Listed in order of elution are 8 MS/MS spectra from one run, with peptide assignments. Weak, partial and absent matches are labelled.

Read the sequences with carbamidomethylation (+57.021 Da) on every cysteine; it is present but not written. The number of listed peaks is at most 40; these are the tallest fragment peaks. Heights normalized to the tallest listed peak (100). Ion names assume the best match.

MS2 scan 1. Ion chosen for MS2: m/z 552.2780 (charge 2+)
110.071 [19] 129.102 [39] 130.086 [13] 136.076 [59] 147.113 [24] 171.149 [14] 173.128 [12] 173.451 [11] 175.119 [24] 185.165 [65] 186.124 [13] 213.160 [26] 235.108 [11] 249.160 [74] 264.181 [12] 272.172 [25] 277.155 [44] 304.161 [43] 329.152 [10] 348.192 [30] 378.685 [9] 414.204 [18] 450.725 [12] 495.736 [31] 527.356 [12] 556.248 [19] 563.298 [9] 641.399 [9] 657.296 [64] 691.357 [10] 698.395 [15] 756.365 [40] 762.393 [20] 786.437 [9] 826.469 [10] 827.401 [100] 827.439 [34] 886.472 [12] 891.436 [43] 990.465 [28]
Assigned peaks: y1 at 175.119, y2 at 304.161, y4 at 556.248, y5 at 657.296, y5^2+ at 329.152, y6 at 756.365, y6^2+ at 378.685, y7 at 827.401, y7^2+ at 414.204, y8 at 990.465, y8^2+ at 495.736, b2 at 277.155, b3 at 348.192, a2 at 249.160, int. YA at 235.108, immonium H at 110.071, immonium Y at 136.076
Putative peptide: IYAVTHDER, very high

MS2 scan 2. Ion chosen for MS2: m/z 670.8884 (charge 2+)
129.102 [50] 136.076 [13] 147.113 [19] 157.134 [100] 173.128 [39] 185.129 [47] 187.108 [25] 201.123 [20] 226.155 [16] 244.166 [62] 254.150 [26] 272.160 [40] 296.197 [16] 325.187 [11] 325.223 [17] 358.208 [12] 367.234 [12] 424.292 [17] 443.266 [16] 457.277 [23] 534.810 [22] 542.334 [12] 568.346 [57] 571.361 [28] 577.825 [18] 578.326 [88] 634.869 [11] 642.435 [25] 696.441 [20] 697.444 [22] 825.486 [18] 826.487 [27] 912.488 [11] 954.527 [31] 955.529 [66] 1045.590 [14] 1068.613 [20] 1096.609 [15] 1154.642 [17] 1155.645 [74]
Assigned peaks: y1 at 147.113, y2 at 244.166, y3 at 358.208, y5 at 568.346, y6 at 696.441, y7 at 825.486, y8 at 954.527, y10 at 1154.642, y10^2+ at 577.825, b2 at 185.129, b3 at 272.160, y1-18 at 129.102, y2-18 at 226.155, b3-18 at 254.150, b4-18 at 367.234, a2 at 157.134, int. IS-28 at 173.128, int. IS at 201.123, int. PLN at 325.187, y10^2+ isotope at 578.326, y6 isotope at 697.444, y7 isotope at 826.487, y8 isotope at 955.529, y10 isotope at 1155.645
Putative peptide: AISIEEKPLNPK picked at isotope +2, very high

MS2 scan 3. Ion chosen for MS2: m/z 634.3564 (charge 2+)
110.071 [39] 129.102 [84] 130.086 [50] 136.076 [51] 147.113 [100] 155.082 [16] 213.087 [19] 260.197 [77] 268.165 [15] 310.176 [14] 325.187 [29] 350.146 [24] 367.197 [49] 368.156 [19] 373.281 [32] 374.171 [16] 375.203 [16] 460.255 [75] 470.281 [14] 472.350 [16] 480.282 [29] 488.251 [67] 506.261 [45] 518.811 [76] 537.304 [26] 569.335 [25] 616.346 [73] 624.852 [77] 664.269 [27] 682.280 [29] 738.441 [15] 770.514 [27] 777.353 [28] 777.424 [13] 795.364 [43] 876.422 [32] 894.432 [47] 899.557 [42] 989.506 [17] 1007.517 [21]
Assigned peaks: y1 at 147.113, y2 at 260.197, y3 at 373.281, y4 at 472.350, y7 at 770.514, y8 at 899.557, y9^2+ at 518.811, y10^2+ at 569.335, b3 at 368.156, b6 at 682.280, b7 at 795.364, b8 at 894.432, b9 at 1007.517, y1-18 at 129.102, y1-17 at 130.086, b2-18 at 213.087, b3-18 at 350.146, b6-18 at 664.269, b7-18 at 777.353, b8-18 at 876.422, b9-18 at 989.506, precursor-18^2+ at 624.852, immonium H at 110.071
Putative peptide: ETHENAIVLLK picked at isotope +1, very high

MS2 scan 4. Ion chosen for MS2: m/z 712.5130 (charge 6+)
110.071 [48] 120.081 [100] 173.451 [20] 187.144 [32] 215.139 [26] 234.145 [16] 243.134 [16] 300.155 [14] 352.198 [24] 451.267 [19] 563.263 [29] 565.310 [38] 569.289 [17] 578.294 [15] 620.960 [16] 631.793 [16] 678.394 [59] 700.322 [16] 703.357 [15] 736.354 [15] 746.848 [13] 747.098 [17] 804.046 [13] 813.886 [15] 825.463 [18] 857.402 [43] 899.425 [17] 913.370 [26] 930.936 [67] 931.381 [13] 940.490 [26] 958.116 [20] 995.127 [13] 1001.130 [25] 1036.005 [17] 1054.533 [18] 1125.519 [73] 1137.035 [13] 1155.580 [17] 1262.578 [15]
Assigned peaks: y2 at 234.145, y9 at 899.425, y11 at 1125.519, y11^2+ at 563.263, y12 at 1262.578, y12^2+ at 631.793, y13^2+ at 700.322, y15^2+ at 813.886, y16^2+ at 857.402, y17^2+ at 930.936, y17^3+ at 620.960, y19^2+ at 1036.005, y21^2+ at 1137.035, y22^3+ at 804.046, y26^3+ at 958.116, y27^3+ at 1001.130, b2 at 215.139, b3 at 352.198, b4 at 451.267, b5 at 565.310, b6 at 678.394, b7 at 825.463, b8 at 940.490, b9 at 1054.533, b10 at 1155.580, b10^2+ at 578.294, b10-18^2+ at 569.289, a2 at 187.144, int. IE at 243.134, int. IEG at 300.155, immonium H at 110.071, immonium F at 120.081
Putative peptide: ITHVNLFDNTIEGLEYHDSPIFSVQHHPEASSGPHESK picked at isotope +1, very high

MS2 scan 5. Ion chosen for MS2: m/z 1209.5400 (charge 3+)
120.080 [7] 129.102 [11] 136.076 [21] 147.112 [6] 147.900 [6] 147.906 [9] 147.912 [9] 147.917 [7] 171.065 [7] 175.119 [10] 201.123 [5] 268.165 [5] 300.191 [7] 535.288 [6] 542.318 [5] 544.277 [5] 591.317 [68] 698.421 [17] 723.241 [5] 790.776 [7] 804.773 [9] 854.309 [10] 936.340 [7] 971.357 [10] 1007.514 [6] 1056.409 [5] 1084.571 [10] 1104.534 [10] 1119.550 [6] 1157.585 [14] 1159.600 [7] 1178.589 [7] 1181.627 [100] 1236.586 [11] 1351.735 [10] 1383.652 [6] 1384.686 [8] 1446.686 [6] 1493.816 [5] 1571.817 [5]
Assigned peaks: y1 at 175.119, y11 at 1084.571, y12 at 1181.627, y12^2+ at 591.317, y14 at 1351.735, y16 at 1571.817, b13^2+ at 723.241, b14^2+ at 804.773, b15^2+ at 854.309, b17^2+ at 971.357, b19^2+ at 1056.409, int. GLP at 268.165, immonium Y at 136.076
Putative peptide: NAGDDEAHEM(ox)DEDYVYALGYGLPPTAGQGLGIDR picked at isotope +1, moderate; or NAGDDEAH(ox)EMDEDYVYALGYGLPPTAGQGLGIDR picked at isotope +1, very low

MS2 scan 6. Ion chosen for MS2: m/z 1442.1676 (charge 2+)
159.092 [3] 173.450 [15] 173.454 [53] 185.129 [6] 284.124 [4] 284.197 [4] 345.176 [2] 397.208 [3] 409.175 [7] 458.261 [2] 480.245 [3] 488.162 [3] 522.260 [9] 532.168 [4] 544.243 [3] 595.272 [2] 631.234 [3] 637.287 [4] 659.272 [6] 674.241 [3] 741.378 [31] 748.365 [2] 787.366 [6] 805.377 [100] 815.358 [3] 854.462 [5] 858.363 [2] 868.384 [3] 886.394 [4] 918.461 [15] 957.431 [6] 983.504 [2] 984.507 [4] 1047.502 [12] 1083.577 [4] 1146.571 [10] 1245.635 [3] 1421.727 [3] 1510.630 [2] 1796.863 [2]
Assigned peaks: y3 at 409.175, y4 at 522.260, y5 at 637.287, y7 at 805.377, y8 at 918.461, y9 at 1047.502, y10 at 1146.571, y11 at 1245.635, b2 at 185.129, b3 at 284.197, b7 at 815.358, b8 at 886.394, b9 at 957.431, y3-64 at 345.176, y4-64 at 458.261, y7-64 at 741.378, y7-18 at 787.366, y8-64 at 854.462, y9-64 at 983.504, b8-18 at 868.384, int. PAD at 284.124, int. IPAD at 397.208, int. WDDD at 532.168, int. PADLM(ox) at 544.243, int. PADLM(ox)D at 659.272, immonium W at 159.092, y9-64 isotope at 984.507
Putative peptide: ALVWDDDAAMGSNYQVVEIPADLM(ox)DK picked at isotope +1, very high

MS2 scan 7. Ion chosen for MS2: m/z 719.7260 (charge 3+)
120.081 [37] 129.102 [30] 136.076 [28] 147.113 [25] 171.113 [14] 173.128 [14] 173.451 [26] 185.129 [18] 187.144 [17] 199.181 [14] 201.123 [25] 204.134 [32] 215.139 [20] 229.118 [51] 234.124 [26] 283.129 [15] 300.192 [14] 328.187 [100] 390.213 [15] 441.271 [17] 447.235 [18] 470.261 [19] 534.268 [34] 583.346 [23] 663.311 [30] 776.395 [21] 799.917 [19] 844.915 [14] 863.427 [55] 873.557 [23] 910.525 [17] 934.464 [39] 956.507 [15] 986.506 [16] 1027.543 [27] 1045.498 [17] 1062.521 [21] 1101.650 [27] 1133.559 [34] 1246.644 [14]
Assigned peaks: y1 at 147.113, y2 at 204.134, y3 at 390.213, y4 at 447.235, y5 at 534.268, y6 at 663.311, y7 at 776.395, y8 at 863.427, y9 at 934.464, y10 at 1062.521, y11 at 1133.559, y12 at 1246.644, b2 at 229.118, b3 at 328.187, b4 at 441.271, b9 at 910.525, y1-18 at 129.102, y10-17 at 1045.498, a2 at 201.123, a3 at 300.192, int. LA at 185.129, int. PTSLA at 470.261, int. PTSLAL at 583.346
Putative peptide: IDVIPTSLALAQASLESGWGK picked at isotope +1, very high

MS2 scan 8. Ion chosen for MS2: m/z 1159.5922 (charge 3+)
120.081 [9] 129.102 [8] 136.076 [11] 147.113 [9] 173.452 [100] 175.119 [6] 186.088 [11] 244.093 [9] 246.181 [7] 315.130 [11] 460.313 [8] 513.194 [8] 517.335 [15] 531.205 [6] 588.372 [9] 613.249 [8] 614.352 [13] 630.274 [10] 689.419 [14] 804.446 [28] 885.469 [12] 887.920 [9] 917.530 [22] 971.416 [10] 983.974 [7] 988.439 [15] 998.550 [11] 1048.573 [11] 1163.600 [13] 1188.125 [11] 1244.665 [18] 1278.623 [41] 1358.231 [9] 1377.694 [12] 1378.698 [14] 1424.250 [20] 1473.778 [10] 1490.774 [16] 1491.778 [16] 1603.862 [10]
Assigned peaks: y1 at 147.113, y2 at 246.181, y4 at 460.313, y5 at 517.335, y6 at 588.372, y7 at 689.419, y8 at 804.446, y9 at 917.530, y10 at 1048.573, y11 at 1163.600, y12 at 1278.623, y13 at 1377.694, y14 at 1490.774, y15 at 1603.862, y23^2+ at 1188.125, y24^2+ at 1244.665, y26^2+ at 1358.231, b2 at 186.088, b3 at 315.130, b5 at 531.205, b6 at 630.274, b9 at 988.439, y1-18 at 129.102, b5-18 at 513.194, b6-17 at 613.249, b9-17 at 971.416, int. NE at 244.093, y13 isotope at 1378.698, y14 isotope at 1491.778
Putative peptide: ANESEVMNIIGDVTGKDVILVDDMIDTAGTIVK picked at isotope +1, very high

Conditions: The study's record names Sulfurospirillum multivorans and Sulfurospirillum cavolei NBRC 109482. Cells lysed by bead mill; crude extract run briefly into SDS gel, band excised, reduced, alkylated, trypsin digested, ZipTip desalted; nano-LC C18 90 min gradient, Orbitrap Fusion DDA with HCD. The sample: material: cells; extract: crude extract, short SDS gel cleanup. Digestion of the proteins employed trypsin. Acquired on Orbitrap Fusion with HCD.